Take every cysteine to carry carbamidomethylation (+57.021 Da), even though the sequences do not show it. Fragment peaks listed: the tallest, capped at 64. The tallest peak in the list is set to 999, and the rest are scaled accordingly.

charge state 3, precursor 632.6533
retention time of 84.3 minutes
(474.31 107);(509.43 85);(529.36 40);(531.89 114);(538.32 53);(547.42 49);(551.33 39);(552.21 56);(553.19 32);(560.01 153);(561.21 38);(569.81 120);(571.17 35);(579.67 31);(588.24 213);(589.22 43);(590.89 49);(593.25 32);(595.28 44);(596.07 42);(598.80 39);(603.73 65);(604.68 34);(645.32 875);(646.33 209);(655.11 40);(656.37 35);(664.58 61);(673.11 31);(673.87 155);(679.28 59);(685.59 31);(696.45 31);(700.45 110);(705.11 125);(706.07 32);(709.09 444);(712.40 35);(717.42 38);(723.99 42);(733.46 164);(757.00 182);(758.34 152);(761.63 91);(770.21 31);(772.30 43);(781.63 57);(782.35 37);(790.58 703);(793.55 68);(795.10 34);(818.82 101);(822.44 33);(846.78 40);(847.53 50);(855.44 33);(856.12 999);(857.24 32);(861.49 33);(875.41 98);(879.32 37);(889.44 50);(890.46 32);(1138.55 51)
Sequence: GQMYAQVTKMLGNGRIE
Match probability: 0.99
Modifications: none
Elemental formula: C80H134N24O25S2
Protein match: Eukaryotic translation initiation factor 1A (tif11, P55877)
Protein's organism: Schizosaccharomyces pombe
Precursor neutral mass: 1894.938 Da
Fragment ions: 474.31 (y4), 509.43 (y9²⁺), 560.01 (y10²⁺), 569.81 (b10²⁺), 588.24 (y5), 589.22 (y5+i), 645.32 (y6), 646.33 (y6+i), 679.28 (b6), 709.09 (y13²⁺), 758.34 (y7), 790.58 (y14²⁺), 818.82 (b15²⁺), 856.12 (y15²⁺), 875.41 (b16²⁺), 879.32 (b8), 889.44 (y8), 890.46 (y8+i), 1138.55 (b10)

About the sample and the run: The sample derives from Schizosaccharomyces pombe OY26. Sample conditions: strain: oy26; material: whole cell lysate; extract: in-gel digest with GluC. The digestion used Glu-C. Which instrument and fragmentation? LTQ Orbitrap Elite and CID. The fragment scans are low resolution (about ±0.5 m/z).